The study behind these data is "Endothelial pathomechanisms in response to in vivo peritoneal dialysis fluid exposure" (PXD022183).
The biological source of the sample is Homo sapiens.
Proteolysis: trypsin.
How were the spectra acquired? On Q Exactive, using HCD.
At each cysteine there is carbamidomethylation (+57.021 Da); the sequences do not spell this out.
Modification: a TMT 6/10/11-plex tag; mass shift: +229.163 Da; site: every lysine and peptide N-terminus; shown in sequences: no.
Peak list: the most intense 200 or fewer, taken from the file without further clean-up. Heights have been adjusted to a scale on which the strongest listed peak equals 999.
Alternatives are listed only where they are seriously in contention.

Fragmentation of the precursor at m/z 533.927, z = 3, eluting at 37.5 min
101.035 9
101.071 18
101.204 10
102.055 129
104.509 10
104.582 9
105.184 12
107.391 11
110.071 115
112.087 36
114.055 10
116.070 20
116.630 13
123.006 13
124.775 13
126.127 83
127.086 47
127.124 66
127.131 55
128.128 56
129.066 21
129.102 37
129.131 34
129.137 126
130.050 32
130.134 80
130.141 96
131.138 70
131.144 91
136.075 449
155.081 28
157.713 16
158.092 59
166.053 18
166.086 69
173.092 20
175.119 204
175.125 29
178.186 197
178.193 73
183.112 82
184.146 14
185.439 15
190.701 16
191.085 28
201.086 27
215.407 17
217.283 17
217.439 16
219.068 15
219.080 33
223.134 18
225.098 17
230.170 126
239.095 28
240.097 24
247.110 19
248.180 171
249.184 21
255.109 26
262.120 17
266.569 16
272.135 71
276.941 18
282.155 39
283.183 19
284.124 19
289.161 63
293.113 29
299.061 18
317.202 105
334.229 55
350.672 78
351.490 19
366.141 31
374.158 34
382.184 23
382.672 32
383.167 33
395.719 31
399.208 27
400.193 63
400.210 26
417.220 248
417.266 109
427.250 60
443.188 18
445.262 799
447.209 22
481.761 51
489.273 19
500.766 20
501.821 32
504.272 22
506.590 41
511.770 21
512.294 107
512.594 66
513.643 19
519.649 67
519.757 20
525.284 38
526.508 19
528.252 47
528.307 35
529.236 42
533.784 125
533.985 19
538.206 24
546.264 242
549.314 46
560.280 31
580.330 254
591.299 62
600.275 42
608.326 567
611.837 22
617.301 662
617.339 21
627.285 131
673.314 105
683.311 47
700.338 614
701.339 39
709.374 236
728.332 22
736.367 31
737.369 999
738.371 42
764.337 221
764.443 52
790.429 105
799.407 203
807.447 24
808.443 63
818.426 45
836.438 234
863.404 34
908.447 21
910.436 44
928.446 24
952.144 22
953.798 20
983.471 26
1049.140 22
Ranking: {"SQYEVM(+15.99)AEQNR": 0.99}
Modifications: oxidation on M6
Monoisotopic mass: 1598.7562 Da
Matched intensity: 73%
Backbone bonds with an ion: 10 of 10
From protein: Keratin, type I cytoskeletal 19 (KRT19, P08727)
Position in protein: 254-264
Order not shown by the fragments: none
Interpreted peaks: y1+ = 175.119; y2+ = 289.161; y3+ = 417.220; y4+ = 546.264; y5+ = 617.301; y6+ = 764.337; y6++ = 382.672; y7+ = 863.404; b1+ = 317.202; b2+ = 445.262; b3+ = 608.326; b4+ = 737.369; b5+ = 836.438; b6+ = 983.471; y1-NH3+ = 158.092; y2-NH3+ = 272.135; y3-H2O+ = 399.208; y3-NH3+ = 400.193; y4-NH3+ = 529.236; y5-NH3+ = 600.275; y6-CH4SO+ = 700.338; y6-CH4SO++ = 350.672; y6-NH3++ = 374.158; y7-CH4SO+ = 799.407; y8-CH4SO+ = 928.446; b2-H2O+ = 427.250; b3-NH3+ = 591.299; b5-H2O+ = 818.426; a2+ = 417.266; a3+ = 580.330; a4+ = 709.374; a5+ = 808.443; prec-CH4SO+++ = 512.594; prec-NH3+++ = 528.252; internal AE-CO = 173.092; internal M(+15.99)A-CO = 191.085; internal AE = 201.086; internal M(+15.99)A = 219.080; internal VM(+15.99) = 247.110; internal YE = 293.113; internal AEQN = 443.188; imm Q = 101.071; imm E = 102.055; imm R-NH3 = 112.087; imm Y = 136.075; intact tag = 230.170; tag reporter = 126.127; tag reporter = 127.124; tag reporter = 127.131; tag reporter = 128.128; tag reporter = 129.131; tag reporter = 129.137; tag reporter = 130.134; tag reporter = 130.141; tag reporter = 131.138; tag reporter = 131.144; y6-CH4SO+ M+1 = 701.339; b4+ M+1 = 738.371